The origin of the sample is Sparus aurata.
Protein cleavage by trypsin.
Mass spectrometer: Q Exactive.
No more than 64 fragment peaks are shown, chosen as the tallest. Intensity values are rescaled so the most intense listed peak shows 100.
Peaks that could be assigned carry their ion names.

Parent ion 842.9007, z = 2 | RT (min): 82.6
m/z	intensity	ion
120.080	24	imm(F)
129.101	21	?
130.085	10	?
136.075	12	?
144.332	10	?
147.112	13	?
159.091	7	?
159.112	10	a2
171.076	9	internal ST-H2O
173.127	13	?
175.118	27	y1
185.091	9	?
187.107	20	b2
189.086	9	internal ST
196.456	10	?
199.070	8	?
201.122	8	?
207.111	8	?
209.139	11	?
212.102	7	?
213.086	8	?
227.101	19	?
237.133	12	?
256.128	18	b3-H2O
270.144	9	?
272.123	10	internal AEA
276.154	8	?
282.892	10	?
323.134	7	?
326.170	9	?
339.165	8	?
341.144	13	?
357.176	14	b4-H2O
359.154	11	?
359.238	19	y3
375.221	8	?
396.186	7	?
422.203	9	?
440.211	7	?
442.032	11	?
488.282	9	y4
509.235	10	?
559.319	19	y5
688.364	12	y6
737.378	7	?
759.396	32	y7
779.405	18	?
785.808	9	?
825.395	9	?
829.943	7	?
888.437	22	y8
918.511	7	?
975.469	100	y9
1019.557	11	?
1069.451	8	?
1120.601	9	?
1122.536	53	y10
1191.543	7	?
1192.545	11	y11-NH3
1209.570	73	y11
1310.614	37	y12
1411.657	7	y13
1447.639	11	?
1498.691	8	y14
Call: VSSTTSFSEAEAEALR
Confidence: 90%
Formula: C70H113N19O29 | Theoretical neutral mass: 1683.7952 Da | Intensity explained: 57% | Bond coverage: 13 of 15 | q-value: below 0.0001 | Protein: tRNA (guanine(37)-N1)-methyltransferase (TRMT5, A0A671WLF5) | Residues whose order the peaks leave open: V1-S2, A14-L15